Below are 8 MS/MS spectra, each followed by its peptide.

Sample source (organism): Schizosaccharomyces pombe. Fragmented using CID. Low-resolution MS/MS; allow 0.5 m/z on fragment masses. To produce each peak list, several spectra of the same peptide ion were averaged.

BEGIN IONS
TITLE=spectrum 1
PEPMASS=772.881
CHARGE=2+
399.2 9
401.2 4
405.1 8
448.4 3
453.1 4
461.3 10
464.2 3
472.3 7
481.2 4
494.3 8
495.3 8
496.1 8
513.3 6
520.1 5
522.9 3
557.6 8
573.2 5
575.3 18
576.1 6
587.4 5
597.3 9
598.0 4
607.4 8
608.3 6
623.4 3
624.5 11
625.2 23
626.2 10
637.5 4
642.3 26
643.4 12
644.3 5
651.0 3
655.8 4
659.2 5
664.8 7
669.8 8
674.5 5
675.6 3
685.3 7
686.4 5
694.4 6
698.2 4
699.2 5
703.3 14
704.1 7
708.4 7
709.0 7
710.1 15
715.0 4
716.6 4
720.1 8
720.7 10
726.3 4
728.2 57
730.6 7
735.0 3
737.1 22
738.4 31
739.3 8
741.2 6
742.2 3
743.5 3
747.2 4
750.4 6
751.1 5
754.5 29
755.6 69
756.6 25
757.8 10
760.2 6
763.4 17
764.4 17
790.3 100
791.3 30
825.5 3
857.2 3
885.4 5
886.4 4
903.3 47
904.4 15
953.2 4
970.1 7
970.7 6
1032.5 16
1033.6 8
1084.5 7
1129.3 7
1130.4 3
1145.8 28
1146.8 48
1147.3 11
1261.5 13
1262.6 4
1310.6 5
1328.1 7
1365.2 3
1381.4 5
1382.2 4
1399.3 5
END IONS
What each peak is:
* 461.3 = y_4
* 575.3 = y_5 +N
* 703.3 = y_6 +Q
* 790.3 = y_7 +S
* 903.3 = y_8 +I
* 1032.5 = y_9 +E
* 1146.8 = y_10 +N
* 1261.5 = y_11 +D
* 399.2 = b_4
* 513.3 = b_5 +N
* 642.3 = b_6 +E
* 755.6 = b_7 +I
* 1084.5 = b_10 +SQN
* 685.3 = y_6-H2O
* 885.4 = y_8-H2O
* 495.3 = b_5-H2O
* 625.2 = b_6-NH3
* 738.4 = b_7-NH3
* 1310.6 = b_12-NH3
* 626.2 = b_6-NH3 13C
* 643.4 = b_6 13C
* 739.3 = b_7-NH3 13C
* 756.6 = b_7 13C
* 791.3 = y_7 13C
* 904.4 = y_8 13C
* 1033.6 = y_9 13C
* 1262.6 = y_11 13C
Putative peptide: IGLDNEISQNNEAK - firm
Chemical formula: C63H105N19O26
Residues whose order the peaks leave open: I1-L3, N11-K14

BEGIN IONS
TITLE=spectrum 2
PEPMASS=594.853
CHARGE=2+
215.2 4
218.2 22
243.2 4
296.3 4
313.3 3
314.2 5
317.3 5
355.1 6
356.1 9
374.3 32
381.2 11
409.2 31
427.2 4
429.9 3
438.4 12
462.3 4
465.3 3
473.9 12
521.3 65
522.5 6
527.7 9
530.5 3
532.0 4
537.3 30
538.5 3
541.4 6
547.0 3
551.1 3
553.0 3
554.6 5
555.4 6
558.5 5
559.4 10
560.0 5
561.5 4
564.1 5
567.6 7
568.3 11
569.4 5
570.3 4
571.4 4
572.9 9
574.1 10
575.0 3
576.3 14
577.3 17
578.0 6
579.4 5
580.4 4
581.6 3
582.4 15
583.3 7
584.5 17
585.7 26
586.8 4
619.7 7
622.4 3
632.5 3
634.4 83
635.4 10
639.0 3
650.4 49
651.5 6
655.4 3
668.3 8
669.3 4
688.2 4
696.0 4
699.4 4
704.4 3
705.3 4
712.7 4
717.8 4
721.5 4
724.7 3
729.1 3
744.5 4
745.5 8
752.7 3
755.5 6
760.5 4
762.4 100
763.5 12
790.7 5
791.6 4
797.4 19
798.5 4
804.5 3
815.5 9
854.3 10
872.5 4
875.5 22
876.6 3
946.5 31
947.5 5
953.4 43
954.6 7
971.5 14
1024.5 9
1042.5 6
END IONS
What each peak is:
* 218.2 = y_2 +AK
* 317.3 = y_3 +V
* 374.3 = y_4 +G
* 521.3 = y_5 +F
* 634.4 = y_6 +I
* 762.4 = y_7 +Q
* 875.5 = y_8 +L
* 438.4 = y_8++
* 946.5 = y_9 +A
* 473.9 = y_9++
* 243.2 = b_2 +EL
* 314.2 = b_3 +A
* 427.2 = b_4 +L
* 555.4 = b_5 +Q
* 668.3 = b_6 +I
* 815.5 = b_7 +F
* 872.5 = b_8 +G
* 971.5 = b_9 +V
* 1042.5 = b_10 +A
* 409.2 = b_4-H2O
* 537.3 = b_5-H2O
* 650.4 = b_6-H2O
* 797.4 = b_7-H2O
* 1024.5 = b_10-H2O
* 215.2 = a_2
* 585.7 = precursor-H2O++
* 635.4 = y_6 13C
* 651.5 = b_6-H2O 13C
* 669.3 = b_6 13C
* 763.5 = y_7 13C
* 876.6 = y_8 13C
* 947.5 = y_9 13C
Putative peptide: ELALQIFGVAK - firm
Chemical formula: C56H93N13O15
Residues whose order the peaks leave open: E1-L2

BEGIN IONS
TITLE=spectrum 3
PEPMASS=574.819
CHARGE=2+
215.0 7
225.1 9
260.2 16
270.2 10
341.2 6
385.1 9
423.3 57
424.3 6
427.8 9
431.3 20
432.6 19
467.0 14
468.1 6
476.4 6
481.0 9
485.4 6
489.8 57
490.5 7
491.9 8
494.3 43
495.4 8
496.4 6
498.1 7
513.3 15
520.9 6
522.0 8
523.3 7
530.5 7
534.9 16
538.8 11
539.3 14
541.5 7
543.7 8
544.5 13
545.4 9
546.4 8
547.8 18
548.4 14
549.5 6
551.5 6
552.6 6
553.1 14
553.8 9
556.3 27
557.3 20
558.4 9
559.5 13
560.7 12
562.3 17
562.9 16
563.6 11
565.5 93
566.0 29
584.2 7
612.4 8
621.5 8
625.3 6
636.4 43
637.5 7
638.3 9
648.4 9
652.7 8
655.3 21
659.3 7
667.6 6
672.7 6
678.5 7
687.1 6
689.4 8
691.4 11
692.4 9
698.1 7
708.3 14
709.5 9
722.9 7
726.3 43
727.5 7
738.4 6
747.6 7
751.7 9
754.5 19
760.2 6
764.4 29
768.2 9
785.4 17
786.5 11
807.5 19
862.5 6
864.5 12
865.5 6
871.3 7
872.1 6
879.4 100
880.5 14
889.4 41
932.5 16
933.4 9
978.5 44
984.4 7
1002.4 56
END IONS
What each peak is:
* 260.2 = y_2 +LK
* 423.3 = y_3 +Y
* 494.3 = y_4 +A
* 636.4 = y_6 +AA
* 764.4 = y_7 +Q
* 879.4 = y_8 +D
* 978.5 = y_9 +V
* 489.8 = y_9++
* 270.2 = b_3 +GLV
* 385.1 = b_4 +D
* 513.3 = b_5 +Q
* 584.2 = b_6 +A
* 655.3 = b_7 +A
* 726.3 = b_8 +A
* 889.4 = b_9 +Y
* 1002.4 = b_10 +L
* 862.5 = y_8-NH3
* 638.3 = b_7-NH3
* 708.3 = b_8-H2O
* 984.4 = b_10-H2O
* 556.3 = a_6
* 566.0 = precursor-H2O++
* 424.3 = y_3 13C
* 495.4 = y_4 13C
* 637.5 = y_6 13C
* 880.5 = y_8 13C
Putative peptide: GLVDQAAAYLK - firm
Chemical formula: C52H85N13O16
Residues whose order the peaks leave open: G1-L2

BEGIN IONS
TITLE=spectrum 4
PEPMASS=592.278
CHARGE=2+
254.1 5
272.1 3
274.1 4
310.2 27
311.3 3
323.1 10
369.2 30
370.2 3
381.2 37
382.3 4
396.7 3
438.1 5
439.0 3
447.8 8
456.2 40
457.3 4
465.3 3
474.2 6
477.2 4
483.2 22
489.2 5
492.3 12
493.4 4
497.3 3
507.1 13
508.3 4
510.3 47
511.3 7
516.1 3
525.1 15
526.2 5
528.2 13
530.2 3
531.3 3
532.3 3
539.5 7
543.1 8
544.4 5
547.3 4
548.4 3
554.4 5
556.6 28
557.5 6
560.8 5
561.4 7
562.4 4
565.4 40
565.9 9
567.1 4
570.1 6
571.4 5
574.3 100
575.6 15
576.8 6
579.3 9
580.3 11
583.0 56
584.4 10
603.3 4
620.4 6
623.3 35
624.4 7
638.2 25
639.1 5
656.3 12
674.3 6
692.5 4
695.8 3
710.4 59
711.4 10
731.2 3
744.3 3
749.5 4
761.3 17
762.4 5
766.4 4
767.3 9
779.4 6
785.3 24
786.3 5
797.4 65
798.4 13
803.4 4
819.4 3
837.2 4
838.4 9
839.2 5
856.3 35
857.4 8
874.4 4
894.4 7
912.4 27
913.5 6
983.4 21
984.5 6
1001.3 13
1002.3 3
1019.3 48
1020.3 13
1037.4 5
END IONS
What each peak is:
* 310.2 = y_2 +YK
* 381.2 = y_3 +A
* 510.3 = y_4 +E
* 623.3 = y_5 +L
* 710.4 = y_6 +S
* 797.4 = y_7 +S
* 912.4 = y_8 +D
* 983.4 = y_9 +A
* 528.2 = y_10++ +A
* 272.1 = b_3 +EAA
* 474.2 = b_5 +DS
* 674.3 = b_7 +SL
* 803.4 = b_8 +E
* 874.4 = b_9 +A
* 1037.4 = b_10 +Y
* 779.4 = y_7-H2O
* 894.4 = y_8-H2O
* 254.1 = b_3-H2O
* 369.2 = b_4-H2O
* 456.2 = b_5-H2O
* 543.1 = b_6-H2O
* 656.3 = b_7-H2O
* 785.3 = b_8-H2O
* 856.3 = b_9-H2O
* 492.3 = y_9++ or y_4-H2O
* 583.0 = precursor-H2O++
* 370.2 = b_4-H2O 13C
* 382.3 = y_3 13C
* 457.3 = b_5-H2O 13C
* 511.3 = y_4 13C
* 624.4 = y_5 13C
* 711.4 = y_6 13C
* 786.3 = b_8-H2O 13C
* 798.4 = y_7 13C
* 857.4 = b_9-H2O 13C
* 913.5 = y_8 13C
* 984.5 = y_9 13C
Putative peptide: EAADSSLEAYK - firm
Chemical formula: C50H78N12O21
Residues whose order the peaks leave open: none

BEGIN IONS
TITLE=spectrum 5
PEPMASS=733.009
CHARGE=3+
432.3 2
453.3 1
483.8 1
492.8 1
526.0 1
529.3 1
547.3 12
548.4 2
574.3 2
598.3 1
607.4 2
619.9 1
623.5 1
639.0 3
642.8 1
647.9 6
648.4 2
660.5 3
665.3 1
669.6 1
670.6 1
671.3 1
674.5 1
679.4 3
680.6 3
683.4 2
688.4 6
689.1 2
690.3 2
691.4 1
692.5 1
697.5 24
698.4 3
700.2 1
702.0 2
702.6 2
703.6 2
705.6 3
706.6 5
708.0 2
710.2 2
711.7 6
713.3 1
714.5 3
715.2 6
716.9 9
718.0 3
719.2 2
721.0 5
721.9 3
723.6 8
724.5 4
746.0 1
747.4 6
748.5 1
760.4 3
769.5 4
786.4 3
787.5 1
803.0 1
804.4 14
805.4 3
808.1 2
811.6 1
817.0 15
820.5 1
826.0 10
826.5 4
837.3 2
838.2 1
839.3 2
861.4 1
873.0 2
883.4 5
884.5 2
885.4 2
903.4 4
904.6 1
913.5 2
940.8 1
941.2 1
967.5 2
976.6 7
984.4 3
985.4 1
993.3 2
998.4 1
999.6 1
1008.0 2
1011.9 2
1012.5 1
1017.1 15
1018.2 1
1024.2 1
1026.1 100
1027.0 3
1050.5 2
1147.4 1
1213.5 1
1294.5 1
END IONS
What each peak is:
* 547.3 = y_5
* 660.5 = y_6 +I
* 747.4 = y_7 +S
* 804.4 = y_8 +G
* 903.4 = y_9 +V
* 607.4 = y_11++ +YM(+15.99)
* 679.4 = b_6
* 837.3 = b_8 +SA
* 984.4 = b_9 +F
* 574.3 = b_10++ +Y
* 647.9 = b_11++ +M(+15.99)
* 697.5 = b_12++ +V
* 769.5 = b_14++ +GS
* 826.0 = b_15++ +I
* 883.4 = b_16++ +D
* 976.6 = b_18++ +DA
* 1026.1 = b_19++ +V
* 786.4 = y_8-H2O
* 885.4 = y_9-H2O
* 817.0 = b_15-H2O++
* 1017.1 = b_19-H2O++
* 548.4 = y_5 13C
* 748.5 = y_7 13C
* 787.5 = y_8-H2O 13C
* 805.4 = y_8 13C
* 838.2 = b_8 13C
* 904.6 = y_9 13C
* 985.4 = b_9 13C
Putative peptide: HDSLPESAFYM(+15.99)VGSIDDAVK - firm
Chemical formula: C96H145N23O34S
Residues whose order the peaks leave open: H1-E6, S7-A8, D17-A18

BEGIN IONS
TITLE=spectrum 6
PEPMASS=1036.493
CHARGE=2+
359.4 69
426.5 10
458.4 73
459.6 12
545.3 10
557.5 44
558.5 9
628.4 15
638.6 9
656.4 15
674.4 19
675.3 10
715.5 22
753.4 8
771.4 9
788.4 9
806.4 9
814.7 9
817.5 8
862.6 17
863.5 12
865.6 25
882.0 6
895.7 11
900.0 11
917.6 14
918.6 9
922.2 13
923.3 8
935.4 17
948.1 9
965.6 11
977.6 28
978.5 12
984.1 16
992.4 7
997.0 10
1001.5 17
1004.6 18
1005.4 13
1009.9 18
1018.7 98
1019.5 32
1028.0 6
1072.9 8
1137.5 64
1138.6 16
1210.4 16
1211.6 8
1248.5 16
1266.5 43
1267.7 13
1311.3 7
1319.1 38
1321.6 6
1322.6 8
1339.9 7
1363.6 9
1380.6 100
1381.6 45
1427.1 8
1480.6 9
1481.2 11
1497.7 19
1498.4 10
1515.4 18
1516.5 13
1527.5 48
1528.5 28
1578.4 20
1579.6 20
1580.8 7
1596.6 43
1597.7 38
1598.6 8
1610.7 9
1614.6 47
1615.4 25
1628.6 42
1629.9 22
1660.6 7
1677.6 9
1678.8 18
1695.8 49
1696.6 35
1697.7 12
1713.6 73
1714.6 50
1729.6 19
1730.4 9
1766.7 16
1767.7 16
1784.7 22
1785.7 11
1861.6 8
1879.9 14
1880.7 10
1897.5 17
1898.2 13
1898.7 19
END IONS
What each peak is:
* 359.4 = y_3 +ALR
* 458.4 = y_4 +V
* 557.5 = y_5 +V
* 628.4 = y_6 +A
* 715.5 = y_7 +S
* 862.6 = y_8 +M(+15.99)
* 977.6 = y_9 +D
* 1137.5 = y_10 +C(+57.02)
* 1266.5 = y_11 +E
* 1380.6 = y_12 +N
* 1527.5 = y_13 +F
* 1628.6 = y_14 +T
* 1729.6 = y_15 +T
* 865.6 = y_15++
* 922.2 = y_16++ +L
* 965.6 = y_17++ +S
* 545.3 = b_6
* 806.4 = b_8 +FN
* 935.4 = b_9 +E
* 1210.4 = b_11 +C(+57.02)D
* 1515.4 = b_14 +M(+15.99)SA
* 1614.6 = b_15 +V
* 1713.6 = b_16 +V
* 1784.7 = b_17 +A
* 1248.5 = y_11-H2O
* 1363.6 = y_12-NH3
* 1610.7 = y_14-H2O
* 674.4 = b_7-H2O
* 788.4 = b_8-H2O
* 1497.7 = b_14-H2O
* 1596.6 = b_15-H2O
* 1695.8 = b_16-H2O
* 1766.7 = b_17-H2O
* 1879.9 = b_18-H2O
* 558.5 = y_5 13C
* 675.3 = b_7-H2O 13C
* 863.5 = y_8 13C
* 978.5 = y_9 13C
* 1138.6 = y_10 13C
* 1211.6 = b_11 13C
* 1267.7 = y_11 13C
* 1381.6 = y_12 13C
* 1516.5 = b_14 13C
* 1528.5 = y_13 13C
* 1597.7 = b_15-H2O 13C
* 1615.4 = b_15 13C
* 1714.6 = b_16 13C
* 1730.4 = y_15 13C
* 1785.7 = b_17 13C
Putative peptide: AASLTTFNEC(+57.02)DM(+15.99)SAVVALR - firm
Chemical formula: C86H142N24O31S2
Residues whose order the peaks leave open: L18-R19

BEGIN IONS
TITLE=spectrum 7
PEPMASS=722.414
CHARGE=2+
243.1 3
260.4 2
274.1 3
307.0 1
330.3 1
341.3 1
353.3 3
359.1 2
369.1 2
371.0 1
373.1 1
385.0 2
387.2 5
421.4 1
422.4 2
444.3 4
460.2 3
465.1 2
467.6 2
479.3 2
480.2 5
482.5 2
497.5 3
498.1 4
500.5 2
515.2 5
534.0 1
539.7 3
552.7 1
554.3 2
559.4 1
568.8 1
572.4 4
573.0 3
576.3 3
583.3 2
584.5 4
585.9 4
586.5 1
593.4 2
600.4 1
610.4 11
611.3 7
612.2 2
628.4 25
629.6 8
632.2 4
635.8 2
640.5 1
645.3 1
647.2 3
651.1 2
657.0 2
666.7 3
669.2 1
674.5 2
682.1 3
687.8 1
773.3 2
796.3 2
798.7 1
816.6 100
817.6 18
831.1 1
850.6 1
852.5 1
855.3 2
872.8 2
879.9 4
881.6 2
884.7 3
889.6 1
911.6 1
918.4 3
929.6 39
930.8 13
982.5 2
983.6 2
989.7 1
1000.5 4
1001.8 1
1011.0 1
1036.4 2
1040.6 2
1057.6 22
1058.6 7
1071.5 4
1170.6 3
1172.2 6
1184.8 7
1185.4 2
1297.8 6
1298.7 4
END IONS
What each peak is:
* 260.4 = y_2 +IK
* 444.3 = y_4 +AI
* 572.4 = y_5 +Q
* 816.6 = y_7 +PF
* 929.6 = y_8 +L
* 1057.6 = y_9 +Q
* 1170.6 = y_10 +L
* 585.9 = y_10++
* 274.1 = b_3 +GSE
* 387.2 = b_4 +L
* 515.2 = b_5 +Q
* 628.4 = b_6 +L
* 1000.5 = b_9 +PFQ
* 1071.5 = b_10 +A
* 1184.8 = b_11 +I
* 1297.8 = b_12 +I
* 243.1 = y_2-NH3
* 554.3 = y_5-H2O
* 369.1 = b_4-H2O
* 498.1 = b_5-NH3
* 610.4 = b_6-H2O
* 855.3 = b_8-NH3
* 983.6 = b_9-NH3
* 359.1 = a_4
* 629.6 = b_6 13C
* 817.6 = y_7 13C
* 1058.6 = y_9 13C
* 1298.7 = b_12 13C
Putative peptide: GSELQLPFQAIIK - firm
Chemical formula: C67H110N16O19
Residues whose order the peaks leave open: G1-E3, P7-F8

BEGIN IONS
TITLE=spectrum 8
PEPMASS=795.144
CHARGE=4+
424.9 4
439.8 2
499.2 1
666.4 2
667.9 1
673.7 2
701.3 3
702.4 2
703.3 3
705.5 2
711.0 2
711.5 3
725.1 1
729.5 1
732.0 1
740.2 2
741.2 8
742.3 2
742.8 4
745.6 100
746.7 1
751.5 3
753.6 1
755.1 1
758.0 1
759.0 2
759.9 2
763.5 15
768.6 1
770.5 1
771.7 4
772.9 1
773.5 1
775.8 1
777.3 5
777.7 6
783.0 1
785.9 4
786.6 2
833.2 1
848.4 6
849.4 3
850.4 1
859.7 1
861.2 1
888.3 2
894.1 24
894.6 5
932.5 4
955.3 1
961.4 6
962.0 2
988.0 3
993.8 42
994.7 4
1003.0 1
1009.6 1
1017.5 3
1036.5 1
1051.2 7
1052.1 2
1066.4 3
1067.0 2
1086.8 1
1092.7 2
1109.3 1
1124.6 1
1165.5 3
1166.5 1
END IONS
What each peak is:
* 751.5 = y_7
* 848.4 = y_8 +P
* 1051.2 = y_21++
* 894.1 = y_27+++
* 993.8 = y_30+++ +PSD
* 1165.5 = b_25++
* 849.4 = y_8 13C
Putative peptide: AGAPSDPSSVHAPSSLEKPAGTGDLPSSEISTK - good
Chemical formula: C134H217N37O52
Residues whose order the peaks leave open: A1-A3, P4-D6, P7-A12, P13-L25, S27-K33